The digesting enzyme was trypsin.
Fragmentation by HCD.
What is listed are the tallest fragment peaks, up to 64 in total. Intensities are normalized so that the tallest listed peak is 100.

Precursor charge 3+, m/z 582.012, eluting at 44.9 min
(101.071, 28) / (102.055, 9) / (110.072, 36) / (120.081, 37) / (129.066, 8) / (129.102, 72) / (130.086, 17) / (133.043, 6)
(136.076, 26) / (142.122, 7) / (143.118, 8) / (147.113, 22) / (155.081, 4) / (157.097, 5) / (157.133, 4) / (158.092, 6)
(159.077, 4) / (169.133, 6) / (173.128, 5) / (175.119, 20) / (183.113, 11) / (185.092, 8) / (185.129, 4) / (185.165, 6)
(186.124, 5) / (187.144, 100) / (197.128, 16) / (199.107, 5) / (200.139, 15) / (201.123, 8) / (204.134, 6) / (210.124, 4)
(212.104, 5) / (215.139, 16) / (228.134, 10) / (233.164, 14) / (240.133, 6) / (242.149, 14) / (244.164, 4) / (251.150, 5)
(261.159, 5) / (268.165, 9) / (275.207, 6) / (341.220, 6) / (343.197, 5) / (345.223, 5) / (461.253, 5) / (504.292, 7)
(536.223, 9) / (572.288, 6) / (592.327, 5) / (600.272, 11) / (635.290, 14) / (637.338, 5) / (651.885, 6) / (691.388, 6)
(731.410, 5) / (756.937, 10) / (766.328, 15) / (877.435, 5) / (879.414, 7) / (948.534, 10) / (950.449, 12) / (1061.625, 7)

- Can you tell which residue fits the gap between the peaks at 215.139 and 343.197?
  A residue mass of 128.059, that of glutamine (Q), matches the observed gap of 128.058.

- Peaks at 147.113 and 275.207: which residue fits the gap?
  The match is lysine (K): gap 128.094, residue mass 128.095.

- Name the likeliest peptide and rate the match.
  TIQVLQIEKVESTKK (99%)

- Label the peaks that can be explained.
  - 147.113: y1
- 275.207: y2
- 592.327: y5
- 691.388: y6
- 948.534: y8
- 1061.625: y9
- 651.885: y11++
- 215.139: b2
- 343.197: b3
- 129.102: y1-H2O
- 130.086: y1-NH3
- 756.937: y13-NH3++
- 197.128: b2-H2O
- 187.144: a2
- 341.220: int IQV
- 101.071: Imm-Q
- 102.055: Imm-E

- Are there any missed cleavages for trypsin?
  It contains 2, located after K9 and K14.